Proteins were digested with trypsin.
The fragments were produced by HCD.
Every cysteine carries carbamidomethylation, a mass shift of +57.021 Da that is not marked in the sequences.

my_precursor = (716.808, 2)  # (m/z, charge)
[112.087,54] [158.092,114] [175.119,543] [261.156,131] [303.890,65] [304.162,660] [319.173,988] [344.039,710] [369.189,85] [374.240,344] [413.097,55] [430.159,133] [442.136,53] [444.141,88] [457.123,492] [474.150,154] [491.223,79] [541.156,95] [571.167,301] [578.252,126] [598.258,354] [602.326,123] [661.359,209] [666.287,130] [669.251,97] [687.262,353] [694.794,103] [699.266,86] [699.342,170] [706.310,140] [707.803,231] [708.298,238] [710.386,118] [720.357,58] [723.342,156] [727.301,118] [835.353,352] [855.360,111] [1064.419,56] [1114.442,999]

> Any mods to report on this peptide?
Yes, this peptide has cyclisation to pyroglutamate on the N-terminus.

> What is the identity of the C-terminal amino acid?
R (arginine).

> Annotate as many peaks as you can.
175.119 (y1), 319.173 (y3), 491.223 (y5), 578.252 (y6), 706.310 (y7), 835.353 (y8), 1064.419 (y10), 369.189 (b3), 598.258 (b5), 727.301 (b6), 855.360 (b7), 1114.442 (b10), 158.092 (y1-NH3), 707.803 (precursor-H2O 2+), 708.298 (precursor-NH3 2+), 112.087 (R-NH3 immonium)

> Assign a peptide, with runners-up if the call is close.
1) (pyro)-QTRNDEQSGDGSR: 0.99

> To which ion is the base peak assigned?
m/z 1114.442 is labelled b10, which refers to the first 10 residues (QTRNDEQSGD), charge 1+.

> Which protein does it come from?
Filaggrin (FLG, P20930), residues 2516 to 2528.

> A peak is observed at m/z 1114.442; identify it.
The signal at m/z 1114.442 is annotated b10: the first 10 residues (QTRNDEQSGD), charge 1+.